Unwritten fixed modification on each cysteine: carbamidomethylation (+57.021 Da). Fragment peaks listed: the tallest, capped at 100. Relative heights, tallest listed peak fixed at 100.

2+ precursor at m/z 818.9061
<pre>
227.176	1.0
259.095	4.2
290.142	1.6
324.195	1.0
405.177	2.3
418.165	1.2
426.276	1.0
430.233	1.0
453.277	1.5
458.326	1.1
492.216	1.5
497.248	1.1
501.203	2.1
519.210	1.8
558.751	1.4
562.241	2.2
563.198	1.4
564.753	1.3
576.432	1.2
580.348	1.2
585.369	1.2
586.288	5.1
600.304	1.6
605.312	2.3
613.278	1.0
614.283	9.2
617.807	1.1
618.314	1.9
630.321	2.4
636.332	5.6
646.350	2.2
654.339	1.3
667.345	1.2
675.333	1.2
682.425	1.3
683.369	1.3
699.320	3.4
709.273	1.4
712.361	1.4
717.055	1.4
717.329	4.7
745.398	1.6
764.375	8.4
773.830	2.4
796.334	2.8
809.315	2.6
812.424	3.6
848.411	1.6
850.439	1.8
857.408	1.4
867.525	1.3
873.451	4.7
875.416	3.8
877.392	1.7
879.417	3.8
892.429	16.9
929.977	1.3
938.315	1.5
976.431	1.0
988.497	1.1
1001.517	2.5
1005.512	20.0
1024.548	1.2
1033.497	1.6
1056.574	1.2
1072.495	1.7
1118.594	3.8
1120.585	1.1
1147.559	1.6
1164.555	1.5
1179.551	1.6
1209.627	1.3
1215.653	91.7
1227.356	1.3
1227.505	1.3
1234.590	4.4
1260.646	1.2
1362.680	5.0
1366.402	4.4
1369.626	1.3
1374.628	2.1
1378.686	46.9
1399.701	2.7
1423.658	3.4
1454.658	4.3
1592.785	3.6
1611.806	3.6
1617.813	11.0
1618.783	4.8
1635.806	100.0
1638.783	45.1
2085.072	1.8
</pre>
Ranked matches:
- EEYPILQQQAFDR [very strong]
Modified residues: none; Formula: C73H109N19O24; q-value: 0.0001; Measured neutral mass: 1635.798 Da
Fragment ions: y2 (290.14), y6 (764.38), y7 (892.43), y8 (1005.51), y9 (1118.59), y10 (1215.65), y11 (1378.69), b2 (259.10), b4 (519.21), b7 (873.45), y7-17 (875.42), y8-17 (988.50), b4-18 (501.20), b5-18 (614.28), int(IL) (227.18), int(PILQQ) (580.35)

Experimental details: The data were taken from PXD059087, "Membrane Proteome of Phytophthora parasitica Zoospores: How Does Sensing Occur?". organism=Phytophthora nicotianae. Sample details: material: zoospore flagella membrane fraction; time: zoospore stage; medium: V8 liquid medium, then 2% water agar for 7 days, zoospores released in water; extract: membrane-enriched (Mem-PER), SDS-PAGE gel band in-gel tryptic digest. Digest: trypsin. Mass spectrometer: timsTOF Pro.